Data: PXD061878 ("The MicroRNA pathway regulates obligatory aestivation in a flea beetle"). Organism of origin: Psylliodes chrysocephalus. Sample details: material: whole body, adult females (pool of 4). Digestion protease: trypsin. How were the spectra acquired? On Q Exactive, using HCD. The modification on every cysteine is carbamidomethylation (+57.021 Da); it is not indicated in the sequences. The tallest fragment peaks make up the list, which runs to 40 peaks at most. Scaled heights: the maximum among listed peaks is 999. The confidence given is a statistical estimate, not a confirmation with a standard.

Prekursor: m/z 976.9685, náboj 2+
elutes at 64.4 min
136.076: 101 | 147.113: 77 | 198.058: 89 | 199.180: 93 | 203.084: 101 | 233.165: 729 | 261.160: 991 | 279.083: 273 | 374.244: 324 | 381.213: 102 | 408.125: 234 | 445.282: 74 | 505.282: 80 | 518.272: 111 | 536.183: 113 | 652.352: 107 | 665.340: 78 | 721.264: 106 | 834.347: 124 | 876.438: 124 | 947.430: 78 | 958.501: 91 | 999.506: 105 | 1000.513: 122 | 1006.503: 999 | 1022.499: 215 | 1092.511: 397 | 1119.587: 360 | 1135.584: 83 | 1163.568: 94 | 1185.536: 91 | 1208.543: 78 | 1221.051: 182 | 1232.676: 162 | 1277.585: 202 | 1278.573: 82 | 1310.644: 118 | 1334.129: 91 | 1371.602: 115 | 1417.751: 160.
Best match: MM(+15.99)EQGQILPQEFNMLK [possible] / M(+15.99)MEQGQILPQEFNMLK [possible]
Source protein: Uncharacterized protein (PSYICH_LOCUS1754, A0A9P0CJC7)
Species: Psylliodes chrysocephalus
Labelled peaks (first sequence):
147.113	y1
279.083	b2
408.125	b3
505.282	y4
536.183	b4
652.352	y5
721.264	b6
834.347	b7
947.430	b8
1006.503	y8
1119.587	y9
1232.676	y10
1417.751	y12